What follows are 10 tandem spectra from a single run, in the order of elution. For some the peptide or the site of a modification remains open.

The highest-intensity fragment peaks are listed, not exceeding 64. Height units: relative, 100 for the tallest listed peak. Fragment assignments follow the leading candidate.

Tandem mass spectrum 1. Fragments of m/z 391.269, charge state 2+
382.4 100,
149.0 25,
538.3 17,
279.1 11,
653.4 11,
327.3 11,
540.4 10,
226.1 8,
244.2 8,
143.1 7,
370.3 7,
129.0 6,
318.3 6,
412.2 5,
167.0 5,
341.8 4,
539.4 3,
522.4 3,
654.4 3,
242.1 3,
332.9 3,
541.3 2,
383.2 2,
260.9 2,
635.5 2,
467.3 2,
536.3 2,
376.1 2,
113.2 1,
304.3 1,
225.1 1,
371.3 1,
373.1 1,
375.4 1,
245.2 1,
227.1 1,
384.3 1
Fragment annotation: 244.2: y2; 412.2: y4; 540.4: y5; 341.8: y6^2+; 242.1: b2; 370.3: b3; 467.3: b4; 538.3: b5; 129.0: y1-H2O; 226.1: y2-H2O; 522.4: y5-H2O; 382.4: p-H2O^2+; 371.3: b3 iso1; 539.4: b5 iso1; 541.3: y5 iso1
Shortlist:
- VK(+14.02)KPAPK, highly likely, 90%

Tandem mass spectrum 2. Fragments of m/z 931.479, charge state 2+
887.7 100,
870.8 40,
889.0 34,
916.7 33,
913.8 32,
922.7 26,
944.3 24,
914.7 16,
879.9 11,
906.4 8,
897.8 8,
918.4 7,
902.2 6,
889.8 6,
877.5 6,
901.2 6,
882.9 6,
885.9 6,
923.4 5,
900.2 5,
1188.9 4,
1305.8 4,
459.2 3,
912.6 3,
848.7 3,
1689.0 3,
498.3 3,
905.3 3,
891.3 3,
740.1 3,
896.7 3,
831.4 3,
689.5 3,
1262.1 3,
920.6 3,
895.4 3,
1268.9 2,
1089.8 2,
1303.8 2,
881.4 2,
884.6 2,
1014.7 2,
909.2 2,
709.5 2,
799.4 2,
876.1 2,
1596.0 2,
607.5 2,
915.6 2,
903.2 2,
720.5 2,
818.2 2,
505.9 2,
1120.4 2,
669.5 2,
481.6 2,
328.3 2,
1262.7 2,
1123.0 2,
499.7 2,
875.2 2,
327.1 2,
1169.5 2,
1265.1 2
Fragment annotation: 1303.8: b11; 498.3: y9-H2O^2+; 831.4: b7-NH3
Shortlist:
- RANQHLQQAQQPQTGR via the M+1 peak, about even, 40%

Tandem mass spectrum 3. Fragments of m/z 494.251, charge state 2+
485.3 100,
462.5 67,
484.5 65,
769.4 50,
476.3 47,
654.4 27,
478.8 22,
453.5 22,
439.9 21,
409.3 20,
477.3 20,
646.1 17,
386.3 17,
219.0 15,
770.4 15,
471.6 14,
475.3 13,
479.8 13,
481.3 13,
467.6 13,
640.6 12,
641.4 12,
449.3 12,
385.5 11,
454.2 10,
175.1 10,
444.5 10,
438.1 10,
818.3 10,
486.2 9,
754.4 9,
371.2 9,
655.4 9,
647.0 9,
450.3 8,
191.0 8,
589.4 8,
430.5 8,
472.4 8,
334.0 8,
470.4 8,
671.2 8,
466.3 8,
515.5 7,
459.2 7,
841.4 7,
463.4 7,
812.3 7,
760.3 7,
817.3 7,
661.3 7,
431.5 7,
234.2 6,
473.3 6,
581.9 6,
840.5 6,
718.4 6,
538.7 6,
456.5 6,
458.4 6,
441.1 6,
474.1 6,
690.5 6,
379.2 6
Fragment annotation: 234.2: y2; 371.2: y3; 484.5: y4; 654.4: y6; 769.4: y7; 385.5: y7^2+; 840.5: y8; 219.0: b2; 334.0: b3; 754.4: b7; 841.4: b8; 466.3: y4-H2O; 191.0: a2; 485.3: p-H2O^2+; 655.4: y6 iso1; 770.4: y7 iso1
Shortlist:
- M(+15.99)AN(+0.98)GLLHSK, almost certain, 98%

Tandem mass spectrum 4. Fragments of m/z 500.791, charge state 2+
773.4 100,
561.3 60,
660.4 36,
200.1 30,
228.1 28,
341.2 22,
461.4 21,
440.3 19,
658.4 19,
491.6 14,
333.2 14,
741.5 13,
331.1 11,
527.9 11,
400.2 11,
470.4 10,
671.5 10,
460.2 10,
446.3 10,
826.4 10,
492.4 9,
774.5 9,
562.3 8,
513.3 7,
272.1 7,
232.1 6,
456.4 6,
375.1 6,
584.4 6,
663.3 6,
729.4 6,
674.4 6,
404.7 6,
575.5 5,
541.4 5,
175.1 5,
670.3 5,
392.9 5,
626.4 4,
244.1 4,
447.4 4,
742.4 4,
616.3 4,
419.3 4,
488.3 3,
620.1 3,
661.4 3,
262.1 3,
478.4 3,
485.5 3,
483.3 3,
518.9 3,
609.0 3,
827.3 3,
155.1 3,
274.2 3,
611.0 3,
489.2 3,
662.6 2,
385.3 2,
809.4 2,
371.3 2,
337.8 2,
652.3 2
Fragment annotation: 175.1: y1; 274.2: y2; 331.1: y3; 460.2: y4; 561.3: y5; 660.4: y6; 773.4: y7; 228.1: b2; 341.2: b3; 440.3: b4; 541.4: b5; 670.3: b6; 826.4: b8; 652.3: b6-H2O; 200.1: a2; 513.3: a5; 491.6: p-H2O^2+; 562.3: y5 iso1; 661.4: y6 iso1; 774.5: y7 iso1; 827.3: b8 iso1
Shortlist:
- (+57.02)-GILVTEGVR, more likely than not, 70%

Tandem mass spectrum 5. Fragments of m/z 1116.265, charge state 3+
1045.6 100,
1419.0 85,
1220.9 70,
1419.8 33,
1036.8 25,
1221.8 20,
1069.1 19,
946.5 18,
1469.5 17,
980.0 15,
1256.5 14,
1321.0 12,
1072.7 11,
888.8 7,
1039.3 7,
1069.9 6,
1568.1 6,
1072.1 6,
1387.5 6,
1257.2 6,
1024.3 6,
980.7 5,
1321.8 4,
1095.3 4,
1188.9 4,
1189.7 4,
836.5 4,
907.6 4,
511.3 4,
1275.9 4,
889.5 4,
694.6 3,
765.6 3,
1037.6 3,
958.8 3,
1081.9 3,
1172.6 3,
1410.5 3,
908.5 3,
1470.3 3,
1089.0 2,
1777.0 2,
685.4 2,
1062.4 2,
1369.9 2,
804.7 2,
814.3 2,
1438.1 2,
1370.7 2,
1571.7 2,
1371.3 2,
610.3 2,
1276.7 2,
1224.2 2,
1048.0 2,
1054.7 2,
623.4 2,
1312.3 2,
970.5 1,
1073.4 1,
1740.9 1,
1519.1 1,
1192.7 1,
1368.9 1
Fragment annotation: 804.7: y18^2+; 888.8: y20^2+; 1036.8: y23^2+; 1072.1: y24^2+; 1220.9: y27^2+; 1256.5: y28^2+; 1321.0: y29^2+; 1419.0: y31^2+; 946.5: y31^3+; 1469.5: y32^2+; 980.0: y32^3+; 1045.6: y34^3+; 1069.1: y35^3+; 511.3: b6; 836.5: b9; 907.6: b10; 908.5: b10 iso1
Shortlist:
- AAAPVTPVEAPAEAPQAPAPAAPAAPVK(+14.02)GLGM(+15.99)AAGAK, less likely, 30%

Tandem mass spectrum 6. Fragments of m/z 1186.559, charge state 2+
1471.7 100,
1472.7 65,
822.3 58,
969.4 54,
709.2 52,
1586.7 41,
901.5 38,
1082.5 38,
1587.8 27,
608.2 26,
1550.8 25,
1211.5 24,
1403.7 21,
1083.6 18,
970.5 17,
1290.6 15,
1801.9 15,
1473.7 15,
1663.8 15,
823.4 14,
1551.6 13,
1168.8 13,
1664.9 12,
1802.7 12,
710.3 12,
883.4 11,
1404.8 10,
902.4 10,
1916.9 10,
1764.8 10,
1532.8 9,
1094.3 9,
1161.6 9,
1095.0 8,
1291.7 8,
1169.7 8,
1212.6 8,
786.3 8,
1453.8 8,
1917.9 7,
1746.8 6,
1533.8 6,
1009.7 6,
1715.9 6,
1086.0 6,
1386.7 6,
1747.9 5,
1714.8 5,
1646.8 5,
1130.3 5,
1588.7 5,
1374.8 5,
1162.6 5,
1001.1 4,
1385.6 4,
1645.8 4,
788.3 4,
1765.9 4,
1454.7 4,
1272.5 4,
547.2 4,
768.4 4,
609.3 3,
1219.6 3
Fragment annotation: 608.2: y5; 709.2: y6; 822.3: y7; 969.4: y8; 1082.5: y9; 1211.5: y10; 1374.8: y11; 1471.7: y12; 1586.7: y13; 1714.8: y14; 1801.9: y15; 1916.9: y16; 1009.7: y17^2+; 786.3: b8; 901.5: b9; 1161.6: b11; 1290.6: b12; 1403.7: b13; 1550.8: b14; 1663.8: b15; 1764.8: b16; 1453.8: y12-H2O; 768.4: b8-H2O; 883.4: b9-H2O; 1272.5: b12-H2O; 1385.6: b13-H2O; 1386.7: b13-NH3; 1532.8: b14-H2O; 1645.8: b15-H2O; 1646.8: b15-NH3; 1746.8: b16-H2O; 609.3: y5 iso1; 710.3: y6 iso1; 823.4: y7 iso1; 902.4: b9 iso1; 970.5: y8 iso1; 1083.6: y9 iso1; 1162.6: b11 iso1; 1212.6: y10 iso1; 1291.7: b12 iso1; 1404.8: b13 iso1; 1472.7: y12 iso1; 1551.6: b14 iso1; 1587.8: y13 iso1; 1664.9: b15 iso1; 1715.9: y14 iso1; 1765.9: b16 iso1; 1802.7: y15 iso1; 1917.9: y16 iso1
Shortlist:
- IAGLTDSQDPYELFLTC(+57.02)ADSR, almost certain, 99%

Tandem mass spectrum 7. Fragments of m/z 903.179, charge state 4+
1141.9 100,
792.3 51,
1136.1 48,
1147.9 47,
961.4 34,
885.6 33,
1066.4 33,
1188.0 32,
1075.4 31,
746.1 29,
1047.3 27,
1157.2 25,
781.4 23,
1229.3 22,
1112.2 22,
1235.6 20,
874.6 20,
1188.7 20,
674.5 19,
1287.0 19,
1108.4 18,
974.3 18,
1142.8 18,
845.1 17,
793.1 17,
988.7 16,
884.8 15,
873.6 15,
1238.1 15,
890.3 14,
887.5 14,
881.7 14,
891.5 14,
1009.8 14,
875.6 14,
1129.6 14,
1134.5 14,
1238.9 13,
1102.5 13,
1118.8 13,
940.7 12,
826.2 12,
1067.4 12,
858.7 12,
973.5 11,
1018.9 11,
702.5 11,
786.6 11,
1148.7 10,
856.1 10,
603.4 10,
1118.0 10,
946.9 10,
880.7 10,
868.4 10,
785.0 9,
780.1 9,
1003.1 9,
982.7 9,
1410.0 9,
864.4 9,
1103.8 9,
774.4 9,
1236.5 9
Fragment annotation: 603.4: y5; 674.5: y6; 874.6: y8; 961.4: y17^2+; 1188.0: y21^2+; 792.3: y21^3+; 1141.9: y30^3+; 1134.5: b10; 1235.6: b11; 845.1: b15^2+; 875.6: y8 iso1; 1236.5: b11 iso1
Shortlist:
- SVANYHLM(+15.99)SDTPENLC(+57.02)YETVSHAVTVAESVIR via the M+1 peak, less likely, 35%
- SVANYHLM(+15.99)SDTPEN(+0.98)LC(+57.02)YETVSHAVTVAESVIR, less likely, 30%
- SVAN(+0.98)YHLM(+15.99)SDTPENLC(+57.02)YETVSHAVTVAESVIR, less likely, 5%

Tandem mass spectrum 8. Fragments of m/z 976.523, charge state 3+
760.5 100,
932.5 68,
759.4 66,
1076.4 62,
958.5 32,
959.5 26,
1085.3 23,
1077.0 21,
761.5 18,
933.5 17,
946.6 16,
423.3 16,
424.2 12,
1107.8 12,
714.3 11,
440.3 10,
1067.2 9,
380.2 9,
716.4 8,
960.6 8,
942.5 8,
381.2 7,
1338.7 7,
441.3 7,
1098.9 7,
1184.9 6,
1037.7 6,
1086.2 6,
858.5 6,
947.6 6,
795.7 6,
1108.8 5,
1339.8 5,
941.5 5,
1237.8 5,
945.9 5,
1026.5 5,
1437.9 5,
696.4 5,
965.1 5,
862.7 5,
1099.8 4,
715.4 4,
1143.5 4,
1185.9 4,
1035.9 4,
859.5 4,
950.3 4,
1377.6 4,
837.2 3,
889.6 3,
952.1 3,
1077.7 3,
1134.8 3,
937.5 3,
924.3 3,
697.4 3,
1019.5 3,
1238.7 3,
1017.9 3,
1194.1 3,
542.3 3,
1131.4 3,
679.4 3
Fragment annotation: none made
Shortlist: unidentified

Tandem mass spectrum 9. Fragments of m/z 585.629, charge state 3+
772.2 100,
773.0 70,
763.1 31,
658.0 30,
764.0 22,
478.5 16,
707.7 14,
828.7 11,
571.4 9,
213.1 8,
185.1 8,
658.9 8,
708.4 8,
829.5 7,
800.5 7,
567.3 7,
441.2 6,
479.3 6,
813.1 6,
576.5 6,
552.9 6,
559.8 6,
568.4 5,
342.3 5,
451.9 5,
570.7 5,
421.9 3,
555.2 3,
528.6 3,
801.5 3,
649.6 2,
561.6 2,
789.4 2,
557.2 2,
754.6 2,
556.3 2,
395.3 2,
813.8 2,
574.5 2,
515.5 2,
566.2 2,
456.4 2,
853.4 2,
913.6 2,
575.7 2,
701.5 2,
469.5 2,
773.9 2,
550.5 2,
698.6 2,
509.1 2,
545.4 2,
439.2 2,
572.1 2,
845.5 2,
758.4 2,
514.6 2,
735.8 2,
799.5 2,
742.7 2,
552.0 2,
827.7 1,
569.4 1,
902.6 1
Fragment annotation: none made
Shortlist: unassigned

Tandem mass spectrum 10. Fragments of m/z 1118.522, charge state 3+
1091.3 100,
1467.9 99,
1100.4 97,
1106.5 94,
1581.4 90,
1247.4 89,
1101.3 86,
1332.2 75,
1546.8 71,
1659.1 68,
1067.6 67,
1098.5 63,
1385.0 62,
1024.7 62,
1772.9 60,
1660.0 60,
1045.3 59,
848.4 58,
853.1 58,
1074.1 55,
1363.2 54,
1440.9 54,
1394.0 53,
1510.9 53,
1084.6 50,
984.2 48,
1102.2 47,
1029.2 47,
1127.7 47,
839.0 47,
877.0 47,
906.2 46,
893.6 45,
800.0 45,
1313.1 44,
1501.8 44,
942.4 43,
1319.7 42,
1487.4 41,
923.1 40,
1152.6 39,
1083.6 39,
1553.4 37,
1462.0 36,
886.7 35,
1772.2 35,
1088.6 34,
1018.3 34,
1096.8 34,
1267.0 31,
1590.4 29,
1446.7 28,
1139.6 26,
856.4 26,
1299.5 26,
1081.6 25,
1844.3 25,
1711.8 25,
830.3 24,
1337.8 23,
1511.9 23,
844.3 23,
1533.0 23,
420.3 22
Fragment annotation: 420.3: y4; 1152.6: y10; 848.4: y15^2+; 1018.3: y18^2+; 1385.0: y25^2+; 1247.4: b11; 1446.7: b13; 830.3: b15^2+; 886.7: b16^2+; 1337.8: b24^2+; 1394.0: b25^2+; 1467.9: b26^2+; 1546.8: b28^2+; 1590.4: b29^2+; 1581.4: b29-H2O^2+
Shortlist:
- TQLLESMTDEVAQLVLADN(+0.98)EDQNDLM(+15.99)GTSR, less likely, 30%
- TQLLESMTDEVAQLVLADNEDQNDLM(+15.99)GTSR via the M+1 peak, less likely, 15%
- TQLLESMTDEVAQ(+0.98)LVLADNEDQNDLM(+15.99)GTSR, less likely, 15%
- TQ(+0.98)LLESMTDEVAQLVLADNEDQNDLM(+15.99)GTSR, less likely, 5%

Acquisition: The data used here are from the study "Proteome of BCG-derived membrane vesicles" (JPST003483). The specimen is from Mycobacterium tuberculosis variant bovis BCG. The proteomes of membrane vesicles (extracellular vesicles) from Mycobacterium bovis BCG were compared between two culture conditions: static culture in Sauton's medium, used for vaccine production, and planktonic culture in Mueller-Hinton II broth. Two samples came from each condition. The sample: strain: BCG; material: membrane vesicles; extract: SDS-PAGE in-gel tryptic digest. The proteins underwent trypsin digestion. MS/MS acquired on LTQ Orbitrap Velos Pro. Low-resolution MS/MS; allow 0.5 m/z on fragment masses.